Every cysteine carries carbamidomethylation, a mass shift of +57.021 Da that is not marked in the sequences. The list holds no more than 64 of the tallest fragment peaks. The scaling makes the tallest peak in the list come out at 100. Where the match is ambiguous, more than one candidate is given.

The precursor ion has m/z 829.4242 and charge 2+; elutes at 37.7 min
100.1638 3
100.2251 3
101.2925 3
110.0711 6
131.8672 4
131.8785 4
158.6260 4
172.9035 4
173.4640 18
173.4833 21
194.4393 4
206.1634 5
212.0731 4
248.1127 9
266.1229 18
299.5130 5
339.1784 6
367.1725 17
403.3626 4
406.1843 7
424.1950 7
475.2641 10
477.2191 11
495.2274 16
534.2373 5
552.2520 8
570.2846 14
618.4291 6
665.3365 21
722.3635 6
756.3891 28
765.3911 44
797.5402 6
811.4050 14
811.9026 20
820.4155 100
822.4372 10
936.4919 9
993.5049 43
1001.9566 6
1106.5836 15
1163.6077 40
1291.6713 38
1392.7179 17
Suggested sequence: GAHTGAGLGNSFLSNVR (0.99)
Theoretical neutral mass: 1656.8332 Da
Mass error: +0.4 ppm
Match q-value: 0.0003
From protein: Obg-like ATPase 1 (SJAG_04874, B6K7Z9)
Residues: 98-114
Order not shown by the fragments: G1-A2, S11-L13, S14-R17
Ion assignments: 475.2641 -> y4, 822.4372 -> y7, 936.4919 -> y8, 993.5049 -> y9, 1106.5836 -> y10, 1163.6077 -> y11, 1291.6713 -> y13, 1392.7179 -> y14, 765.3911 -> y15^2, 266.1229 -> b3, 367.1725 -> b4, 424.1950 -> b5, 495.2274 -> b6, 552.2520 -> b7, 665.3365 -> b8, 722.3635 -> b9, 756.3891 -> y15-H2O^2, 248.1127 -> b3-H2O, 406.1843 -> b5-H2O, 477.2191 -> b6-H2O, 534.2373 -> b7-H2O, 339.1784 -> a4, 820.4155 -> parent-H2O^2, 110.0711 -> imm(H)

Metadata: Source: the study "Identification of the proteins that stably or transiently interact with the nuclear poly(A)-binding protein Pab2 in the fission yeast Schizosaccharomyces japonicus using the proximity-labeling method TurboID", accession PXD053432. Sample from Schizosaccharomyces japonicus. The sample: material: vegetative cells; genotype: Pab2-TurboID fusion; treatment: bait: Pab2-TurboID proximity labeling; extract: streptavidin enrichment of biotinylated proteins. Protease: trypsin. The instrument was Orbitrap Fusion, and the fragmentation method was HCD.